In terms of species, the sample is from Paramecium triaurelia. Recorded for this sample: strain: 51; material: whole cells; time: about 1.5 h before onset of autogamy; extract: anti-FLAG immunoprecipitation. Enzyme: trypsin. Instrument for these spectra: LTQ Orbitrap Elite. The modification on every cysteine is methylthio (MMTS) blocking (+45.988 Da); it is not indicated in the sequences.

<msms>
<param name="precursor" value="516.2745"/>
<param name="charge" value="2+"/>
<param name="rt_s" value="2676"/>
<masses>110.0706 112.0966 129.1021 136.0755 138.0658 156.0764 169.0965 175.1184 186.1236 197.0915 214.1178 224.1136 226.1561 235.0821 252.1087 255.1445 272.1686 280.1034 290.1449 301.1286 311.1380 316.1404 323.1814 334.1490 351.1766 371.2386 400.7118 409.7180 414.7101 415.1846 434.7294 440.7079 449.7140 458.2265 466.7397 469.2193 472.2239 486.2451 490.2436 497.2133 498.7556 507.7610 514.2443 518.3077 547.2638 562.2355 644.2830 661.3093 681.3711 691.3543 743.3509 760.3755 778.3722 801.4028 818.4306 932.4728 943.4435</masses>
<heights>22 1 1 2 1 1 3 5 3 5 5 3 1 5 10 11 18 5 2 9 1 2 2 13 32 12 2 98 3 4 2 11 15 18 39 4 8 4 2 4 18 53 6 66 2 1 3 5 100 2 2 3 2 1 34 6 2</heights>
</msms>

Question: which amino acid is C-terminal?
Arginine [R].

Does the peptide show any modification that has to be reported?
No reportable modification.

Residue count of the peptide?
Its length is 8 residues.

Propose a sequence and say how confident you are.
VNHYFVPR, probability 0.99

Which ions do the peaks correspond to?
175.1184  y1
272.1686  y2
371.2386  y3
518.3077  y4
681.3711  y5
818.4306  y6
409.7180  y6++
932.4728  y7
466.7397  y7++
214.1178  b2
351.1766  b3
514.2443  b4
661.3093  b5
760.3755  b6
255.1445  y2-NH3
801.4028  y6-NH3
458.2265  y7-NH3++
197.0915  b2-NH3
334.1490  b3-NH3
497.2133  b4-NH3
644.2830  b5-NH3
743.3509  b6-NH3
186.1236  a2
323.1814  a3
486.2451  a4
507.7610  precursor-NH3++
224.1136  internal NH-CO
252.1087  internal NH
301.1286  internal HY
311.1380  internal YF
547.2638  internal HYFV
562.2355  internal NHYF
110.0706  imm H
136.0755  imm Y

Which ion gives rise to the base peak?
The peak at m/z 681.3711 is y5: the last 5 residues (YFVPR), charge 1+.

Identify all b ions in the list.
b2, b3, b4, b5 and b6.